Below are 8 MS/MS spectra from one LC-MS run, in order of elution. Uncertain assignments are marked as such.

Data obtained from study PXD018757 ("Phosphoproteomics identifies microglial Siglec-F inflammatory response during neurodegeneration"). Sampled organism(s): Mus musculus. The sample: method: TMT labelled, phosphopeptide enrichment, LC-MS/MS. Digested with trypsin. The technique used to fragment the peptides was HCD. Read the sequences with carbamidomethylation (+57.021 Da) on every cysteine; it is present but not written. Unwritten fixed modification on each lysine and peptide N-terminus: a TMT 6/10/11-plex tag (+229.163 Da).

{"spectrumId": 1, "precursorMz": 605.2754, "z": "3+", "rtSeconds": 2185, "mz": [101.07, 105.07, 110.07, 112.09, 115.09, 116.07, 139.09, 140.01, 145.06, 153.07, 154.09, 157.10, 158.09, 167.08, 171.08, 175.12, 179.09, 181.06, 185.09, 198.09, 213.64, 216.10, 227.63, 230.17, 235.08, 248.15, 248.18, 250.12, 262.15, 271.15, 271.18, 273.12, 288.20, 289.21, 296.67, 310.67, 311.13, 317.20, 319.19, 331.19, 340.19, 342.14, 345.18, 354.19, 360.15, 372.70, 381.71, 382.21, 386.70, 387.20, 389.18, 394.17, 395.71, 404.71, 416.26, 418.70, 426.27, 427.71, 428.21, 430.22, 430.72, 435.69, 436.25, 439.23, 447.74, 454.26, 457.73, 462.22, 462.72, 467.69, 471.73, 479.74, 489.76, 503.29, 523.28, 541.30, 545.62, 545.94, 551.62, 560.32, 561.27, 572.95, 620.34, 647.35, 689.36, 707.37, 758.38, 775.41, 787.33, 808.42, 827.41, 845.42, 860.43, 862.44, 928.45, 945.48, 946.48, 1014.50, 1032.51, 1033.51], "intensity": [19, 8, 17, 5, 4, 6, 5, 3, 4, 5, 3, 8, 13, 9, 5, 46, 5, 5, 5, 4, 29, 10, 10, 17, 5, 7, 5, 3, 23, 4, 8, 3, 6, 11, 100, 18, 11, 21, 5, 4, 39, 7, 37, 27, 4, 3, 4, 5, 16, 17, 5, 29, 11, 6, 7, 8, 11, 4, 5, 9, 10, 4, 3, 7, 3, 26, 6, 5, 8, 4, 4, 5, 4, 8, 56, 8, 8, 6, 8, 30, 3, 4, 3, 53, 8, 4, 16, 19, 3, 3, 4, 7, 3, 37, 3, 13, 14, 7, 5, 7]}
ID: SHS[Phospho]PSM[Oxidation]SQSGSQLR
Confidence in the match: firm, 98%
Peak identities: 101.07 immonium Q | 110.07 immonium H | 112.09 immonium R-NH3 | 145.06 int(SG) | 157.10 int(PS-CO) | 158.09 y1-NH3 | 167.08 int(PS-H2O) | 175.12 y1 | 185.09 int(PS) | 198.09 int(SQ-H2O) | 216.10 int(SQ) | 227.63 b2 2+ | 230.17 whole tag | 235.08 int(SM[Oxidation]) | 262.15 b3-H3PO4 2+ | 271.18 y2-NH3 | 273.12 int(QSG) | 288.20 y2 | 289.21 a1 | 310.67 b4-H3PO4 2+ | 311.13 b3 2+ | 317.20 b1 | 354.19 b5-H3PO4 2+ | 360.15 int(SQSG) | 394.17 b5-H2O 2+ | 416.26 y3 | 426.27 a2 | 427.71 b6-H3PO4 2+ | 436.25 b2-H2O | 454.26 b2 | 467.69 b6-H2O 2+ | 503.29 y4 | 523.28 b3-H3PO4 | 560.32 y5 | 620.34 b4-H3PO4 | 647.35 y6 | 707.37 b5-H3PO4 | 758.38 y7-NH3 | 775.41 y7 | 787.33 b5-H2O | 845.42 y8-NH3 | 862.44 y8 | 945.48 y9-CH4SO | 946.48 y9-CH4SO 13C | 1032.51 y10-CH4SO

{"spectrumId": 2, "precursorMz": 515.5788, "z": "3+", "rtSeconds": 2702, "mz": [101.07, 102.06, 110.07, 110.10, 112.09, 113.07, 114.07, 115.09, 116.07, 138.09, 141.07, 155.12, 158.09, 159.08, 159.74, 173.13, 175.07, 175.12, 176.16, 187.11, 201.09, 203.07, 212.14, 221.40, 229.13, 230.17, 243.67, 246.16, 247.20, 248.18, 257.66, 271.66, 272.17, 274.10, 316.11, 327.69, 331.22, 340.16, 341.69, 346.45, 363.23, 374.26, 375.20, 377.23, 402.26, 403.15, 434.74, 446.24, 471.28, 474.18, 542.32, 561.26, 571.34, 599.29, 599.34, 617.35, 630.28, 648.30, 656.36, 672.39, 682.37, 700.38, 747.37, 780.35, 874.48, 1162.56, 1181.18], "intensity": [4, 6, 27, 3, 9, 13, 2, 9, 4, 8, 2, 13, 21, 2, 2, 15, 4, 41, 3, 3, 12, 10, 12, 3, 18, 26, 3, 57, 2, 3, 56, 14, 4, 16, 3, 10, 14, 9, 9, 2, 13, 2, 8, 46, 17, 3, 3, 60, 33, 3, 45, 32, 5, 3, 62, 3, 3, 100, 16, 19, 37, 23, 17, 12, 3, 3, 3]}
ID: TAS[Phospho]AGTVSDAEAR
Confidence in the match: firm, 99%
Peak identities: 102.06 immonium E | 112.09 immonium R-NH3 | 141.07 int(GT-H2O) | 158.09 y1-NH3 | 159.08 int(GT) | 175.07 int(SD-CO) | 175.12 y1 | 187.11 int(VS) | 201.09 int(AE) | 203.07 int(SD) | 229.13 y2-NH3 | 230.17 whole tag | 246.16 y2 | 274.10 int(SDA) | 316.11 int(DAE) | 331.22 b1 | 374.26 a2 | 375.20 y3 | 402.26 b2 | 403.15 int(SDAE) | 446.24 y4 | 471.28 b3-H3PO4 | 542.32 b4-H3PO4 | 561.26 y5 | 599.34 b5-H3PO4 | 630.28 y6-H2O | 648.30 y6 | 700.38 b6-H3PO4 | 747.37 y7 | 780.35 b6-H2O

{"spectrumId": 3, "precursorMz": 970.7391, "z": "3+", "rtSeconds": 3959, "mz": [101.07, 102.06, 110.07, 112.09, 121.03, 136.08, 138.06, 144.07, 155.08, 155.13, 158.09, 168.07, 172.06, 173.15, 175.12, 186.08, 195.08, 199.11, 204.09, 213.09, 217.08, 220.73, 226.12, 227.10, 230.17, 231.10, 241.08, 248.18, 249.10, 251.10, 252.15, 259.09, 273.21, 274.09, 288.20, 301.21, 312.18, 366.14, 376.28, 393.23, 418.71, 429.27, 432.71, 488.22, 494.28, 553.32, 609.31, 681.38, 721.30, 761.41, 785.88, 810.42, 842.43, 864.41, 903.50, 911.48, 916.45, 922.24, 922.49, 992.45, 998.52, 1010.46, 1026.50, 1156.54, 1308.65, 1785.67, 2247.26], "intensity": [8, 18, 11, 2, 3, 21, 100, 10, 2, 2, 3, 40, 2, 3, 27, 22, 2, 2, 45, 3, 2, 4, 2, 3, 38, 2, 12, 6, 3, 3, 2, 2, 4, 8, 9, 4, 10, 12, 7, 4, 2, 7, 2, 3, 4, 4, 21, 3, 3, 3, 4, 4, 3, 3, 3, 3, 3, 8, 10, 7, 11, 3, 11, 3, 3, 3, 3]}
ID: YTDQSGEEEEDY[Phospho]ESEEQLQHR
Confidence in the match: tentative, 50%
Not ruled out: YTDQS[Phospho]GEEEEDYESEEQLQHR (tentative, 45%)
Too few site-determining ions to place the modification firmly.
Peak identities (best match): 101.07 immonium Q | 102.06 immonium E | 110.07 immonium H | 112.09 immonium R-NH3 | 136.08 immonium Y | 158.09 y1-NH3 | 175.12 y1 | 230.17 whole tag | 312.18 y2 | 393.23 b1 | 494.28 b2 | 553.32 y4 | 609.31 b3 | 681.38 y5 | 810.42 y6 | 992.45 b7-H2O | 1010.46 b7 | 1026.50 y8

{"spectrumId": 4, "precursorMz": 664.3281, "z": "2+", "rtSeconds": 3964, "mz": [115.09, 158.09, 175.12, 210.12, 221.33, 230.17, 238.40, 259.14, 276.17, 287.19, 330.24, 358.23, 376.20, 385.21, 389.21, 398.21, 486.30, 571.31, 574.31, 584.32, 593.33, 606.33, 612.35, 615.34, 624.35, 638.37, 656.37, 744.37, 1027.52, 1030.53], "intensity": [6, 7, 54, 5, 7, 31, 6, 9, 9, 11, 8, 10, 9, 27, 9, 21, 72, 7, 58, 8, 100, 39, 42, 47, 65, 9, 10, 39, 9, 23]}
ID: GATDTS[Phospho]PLTR
Confidence in the match: good, 95%
Peak identities: 158.09 y1-NH3 | 175.12 y1 | 230.17 whole tag | 259.14 y2-NH3 | 276.17 y2 | 287.19 b1 | 330.24 a2 | 358.23 b2 | 486.30 y4 | 574.31 b4 | 615.34 parent-H3PO4 2+ | 656.37 y6-H3PO4 | 744.37 b6-H3PO4

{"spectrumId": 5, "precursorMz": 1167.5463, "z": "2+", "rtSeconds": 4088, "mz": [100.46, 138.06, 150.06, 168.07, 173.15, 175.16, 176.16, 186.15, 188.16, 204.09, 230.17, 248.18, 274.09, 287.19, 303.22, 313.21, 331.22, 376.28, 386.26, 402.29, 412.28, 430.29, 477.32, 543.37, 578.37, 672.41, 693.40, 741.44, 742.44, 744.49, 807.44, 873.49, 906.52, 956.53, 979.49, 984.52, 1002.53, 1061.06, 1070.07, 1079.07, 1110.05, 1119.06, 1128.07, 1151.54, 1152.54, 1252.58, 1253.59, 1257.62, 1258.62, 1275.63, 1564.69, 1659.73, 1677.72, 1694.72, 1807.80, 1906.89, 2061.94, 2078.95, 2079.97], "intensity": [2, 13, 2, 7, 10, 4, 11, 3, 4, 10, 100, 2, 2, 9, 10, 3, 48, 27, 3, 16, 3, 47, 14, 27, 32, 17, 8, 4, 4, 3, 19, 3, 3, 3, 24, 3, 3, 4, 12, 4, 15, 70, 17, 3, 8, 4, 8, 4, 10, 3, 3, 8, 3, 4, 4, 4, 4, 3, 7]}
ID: TVLESGGET[Phospho]GDGDNDTTK
Confidence in the match: fair, 75%
Not ruled out: TVLES[Phospho]GGETGDGDNDTTK (speculative, 25%)
Too few site-determining ions to place the modification firmly.
Peak identities (best match): 230.17 whole tag | 303.22 a1 | 331.22 b1 | 376.28 y1 | 402.29 a2 | 412.28 b2-H2O | 430.29 b2 | 477.32 y2 | 543.37 b3 | 578.37 y3 | 672.41 b4 | 693.40 y4 | 741.44 b5-H2O | 807.44 y5 | 873.49 b7 | 979.49 y7 | 984.52 b8-H2O | 1002.53 b8 | 1151.54 y9 | 1257.62 b11-H3PO4 | 1564.69 y14-H3PO4

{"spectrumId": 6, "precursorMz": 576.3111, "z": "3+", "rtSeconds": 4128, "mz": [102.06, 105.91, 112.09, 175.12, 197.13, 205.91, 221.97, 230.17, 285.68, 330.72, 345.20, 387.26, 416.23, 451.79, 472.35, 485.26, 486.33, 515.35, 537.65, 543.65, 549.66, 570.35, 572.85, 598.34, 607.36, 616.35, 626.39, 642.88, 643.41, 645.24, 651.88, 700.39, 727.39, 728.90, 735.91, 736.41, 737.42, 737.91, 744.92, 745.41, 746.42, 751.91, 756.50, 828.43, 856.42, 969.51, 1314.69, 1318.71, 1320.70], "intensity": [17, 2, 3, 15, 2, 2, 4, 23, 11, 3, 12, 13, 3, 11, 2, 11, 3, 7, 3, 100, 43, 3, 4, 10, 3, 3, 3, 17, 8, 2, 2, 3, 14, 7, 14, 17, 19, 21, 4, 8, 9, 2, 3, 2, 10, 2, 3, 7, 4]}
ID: DAS[Phospho]LEELQKR
Confidence in the match: firm, 99%
Peak identities: 102.06 immonium E | 112.09 immonium R-NH3 | 175.12 y1 | 230.17 whole tag | 330.72 y3 2+ | 345.20 b1 | 387.26 y4 2+ | 416.23 b2 | 451.79 y5 2+ | 485.26 b3-H3PO4 | 486.33 int(QK) | 515.35 y2-NH3 | 543.65 parent-H3PO4 3+ | 572.85 y7 2+ | 598.34 b4-H3PO4 | 607.36 y8-H3PO4 2+ | 642.88 y9-H3PO4 2+ | 643.41 y3-NH3 | 727.39 b5-H3PO4 | 756.50 y4-NH3 | 856.42 b6-H3PO4 | 969.51 b7-H3PO4

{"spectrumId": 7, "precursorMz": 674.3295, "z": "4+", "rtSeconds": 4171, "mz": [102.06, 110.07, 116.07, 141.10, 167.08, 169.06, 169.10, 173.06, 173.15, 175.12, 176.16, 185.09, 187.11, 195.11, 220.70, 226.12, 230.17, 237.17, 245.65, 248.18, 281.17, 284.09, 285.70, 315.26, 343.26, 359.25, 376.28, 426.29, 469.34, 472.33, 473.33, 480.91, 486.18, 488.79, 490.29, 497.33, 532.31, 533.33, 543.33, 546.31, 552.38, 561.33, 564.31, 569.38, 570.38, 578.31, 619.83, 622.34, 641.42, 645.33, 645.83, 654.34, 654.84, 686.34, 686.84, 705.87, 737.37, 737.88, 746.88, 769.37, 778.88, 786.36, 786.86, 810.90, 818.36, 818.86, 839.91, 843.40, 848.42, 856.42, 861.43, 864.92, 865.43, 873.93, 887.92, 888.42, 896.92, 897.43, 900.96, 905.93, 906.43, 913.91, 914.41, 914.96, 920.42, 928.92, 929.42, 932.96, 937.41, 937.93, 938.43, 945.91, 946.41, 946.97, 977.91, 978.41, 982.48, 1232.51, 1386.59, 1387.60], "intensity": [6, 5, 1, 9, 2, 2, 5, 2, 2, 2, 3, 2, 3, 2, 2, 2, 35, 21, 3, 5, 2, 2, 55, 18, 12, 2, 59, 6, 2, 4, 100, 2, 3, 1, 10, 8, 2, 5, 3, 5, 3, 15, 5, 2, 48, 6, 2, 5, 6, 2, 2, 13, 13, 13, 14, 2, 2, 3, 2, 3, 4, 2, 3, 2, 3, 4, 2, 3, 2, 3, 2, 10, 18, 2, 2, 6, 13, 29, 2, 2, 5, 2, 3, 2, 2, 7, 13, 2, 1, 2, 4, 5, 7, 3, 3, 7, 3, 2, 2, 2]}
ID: IM[Oxidation]APPERDM[Oxidation]S[Phospho]PSEGDVAPPK
Confidence in the match: firm, 98%
Peak identities: 102.06 immonium E | 141.10 int(AP-CO) | 167.08 int(PS-H2O) | 169.10 int(AP) | 173.06 int(GD) | 185.09 int(PS) | 195.11 int(PP) | 230.17 whole tag | 237.17 y2 2+ | 285.70 y3 2+ | 315.26 a1 | 343.26 b1 | 359.25 y1-NH3 | 376.28 y1 | 426.29 b2-CH4SO | 473.33 y2 | 486.18 int(PSEGD) | 490.29 b2 | 497.33 b3-CH4SO | 533.33 a3 | 552.38 y3-H2O | 561.33 b3 | 570.38 y3 | 578.31 b8 2+ | 641.42 y4 | 686.34 b10-H3PO4 2+ | 686.84 b10-H3PO4 2+ 13C | 778.88 y13-H3PO4 2+ | 818.36 b12-H2O 2+ | 818.86 b12-H2O 2+ 13C | 928.92 b15-H3PO4 2+ | 929.42 b15-H3PO4 2+ 13C | 977.91 b15 2+ | 978.41 b15 2+ 13C

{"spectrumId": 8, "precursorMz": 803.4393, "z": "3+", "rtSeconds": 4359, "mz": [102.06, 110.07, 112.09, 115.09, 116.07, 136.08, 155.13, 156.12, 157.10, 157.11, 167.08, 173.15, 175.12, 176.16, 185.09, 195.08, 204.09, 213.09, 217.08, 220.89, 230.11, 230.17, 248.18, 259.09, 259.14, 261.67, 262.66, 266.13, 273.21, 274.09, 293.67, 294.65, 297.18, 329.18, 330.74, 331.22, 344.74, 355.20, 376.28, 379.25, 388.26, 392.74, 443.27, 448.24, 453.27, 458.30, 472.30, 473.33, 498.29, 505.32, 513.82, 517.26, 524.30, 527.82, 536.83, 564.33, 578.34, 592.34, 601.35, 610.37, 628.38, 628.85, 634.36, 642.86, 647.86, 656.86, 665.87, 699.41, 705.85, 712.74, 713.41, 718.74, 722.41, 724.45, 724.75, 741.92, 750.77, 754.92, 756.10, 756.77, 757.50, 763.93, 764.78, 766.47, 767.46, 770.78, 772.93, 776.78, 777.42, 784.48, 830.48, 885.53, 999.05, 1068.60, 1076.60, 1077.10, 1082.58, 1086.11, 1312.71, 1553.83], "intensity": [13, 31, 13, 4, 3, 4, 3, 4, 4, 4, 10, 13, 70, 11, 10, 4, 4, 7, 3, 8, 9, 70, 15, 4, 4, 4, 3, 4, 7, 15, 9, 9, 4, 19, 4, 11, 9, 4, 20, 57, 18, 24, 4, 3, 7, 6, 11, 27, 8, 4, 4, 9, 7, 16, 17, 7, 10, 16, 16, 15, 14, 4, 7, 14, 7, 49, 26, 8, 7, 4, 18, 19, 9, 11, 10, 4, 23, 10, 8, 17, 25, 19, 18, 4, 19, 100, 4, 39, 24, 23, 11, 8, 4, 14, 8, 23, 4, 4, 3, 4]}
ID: TKS[Phospho]PAEEELTPSAVVRR
Confidence in the match: firm, 98%
Peak identities: 102.06 immonium E | 112.09 immonium R-NH3 | 157.11 y1-H2O | 175.12 y1 | 230.17 whole tag | 331.22 b1 | 344.74 b2 2+ | 355.20 int(PSAV) | 379.25 b3-H3PO4 2+ | 392.74 y7 2+ | 443.27 y8 2+ | 527.82 b6-H3PO4 2+ | 564.33 y10 2+ | 592.34 b7-H3PO4 2+ | 610.37 int(PSAVVR) | 628.85 y11 2+ | 656.86 b8-H3PO4 2+ | 705.85 b8 2+ | 713.41 b9-H3PO4 2+ | 757.50 b3-H3PO4 | 763.93 b10-H3PO4 2+ | 766.47 y7-H2O | 767.46 y7-NH3 | 770.78 parent-H3PO4 3+ | 777.42 y14 2+ | 784.48 y7 | 885.53 y8 | 1068.60 b16-H3PO4 2+ | 1312.71 b8-H3PO4 | 1553.83 y14